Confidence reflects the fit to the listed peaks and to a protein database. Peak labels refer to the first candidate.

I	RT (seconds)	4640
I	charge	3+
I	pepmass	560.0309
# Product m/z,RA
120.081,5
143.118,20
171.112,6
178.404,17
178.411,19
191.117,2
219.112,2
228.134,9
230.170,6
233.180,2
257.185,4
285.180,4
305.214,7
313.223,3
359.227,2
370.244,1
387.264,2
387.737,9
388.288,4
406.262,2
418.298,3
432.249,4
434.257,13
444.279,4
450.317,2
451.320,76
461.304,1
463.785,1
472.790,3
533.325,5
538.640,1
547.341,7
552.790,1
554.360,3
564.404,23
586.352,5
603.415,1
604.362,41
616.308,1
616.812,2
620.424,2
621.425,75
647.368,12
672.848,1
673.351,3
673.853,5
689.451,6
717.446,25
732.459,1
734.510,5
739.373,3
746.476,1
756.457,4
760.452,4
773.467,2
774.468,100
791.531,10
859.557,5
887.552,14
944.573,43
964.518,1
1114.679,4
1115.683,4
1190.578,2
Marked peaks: 143.118 is internal LG-CO | 171.112 is internal LG | 228.134 is internal GLG | 305.214 is tag ion | 406.262 is a1 | 434.257 is b1 | 451.320 is y1 | 547.341 is b2 | 554.360 is p-NH3³⁺ | 564.404 is y2 | 586.352 is b3-H2O | 603.415 is y3-H2O | 604.362 is b3 | 621.425 is y3 | 689.451 is a4 | 717.446 is b4 | 734.510 is y4 | 746.476 is a5 | 756.457 is b5-H2O | 774.468 is b5 | 791.531 is y5 | 859.557 is a6 | 887.552 is b6 | 944.573 is b7 | 1114.679 is b9 | 1115.683 is b9 isotope
Ranked matches:
1. [TMTpro]-ELGLGLGLGLK[TMTpro] | secure, 99%
Calculated monoisotopic mass: 1677.0686 Da; Mass error: +1.4 ppm; Share of listed intensity explained: 77%; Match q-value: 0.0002; Source protein: RNA-binding protein 42 (RBM42, Q9BTD8); Observed mass: 1677.071 Da; Order not fixed by the main ion series: none

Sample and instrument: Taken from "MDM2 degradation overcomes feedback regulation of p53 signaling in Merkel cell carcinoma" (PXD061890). Species of origin: Homo sapiens. Digestion: trypsin. Acquisition: HCD on Orbitrap Fusion Lumos.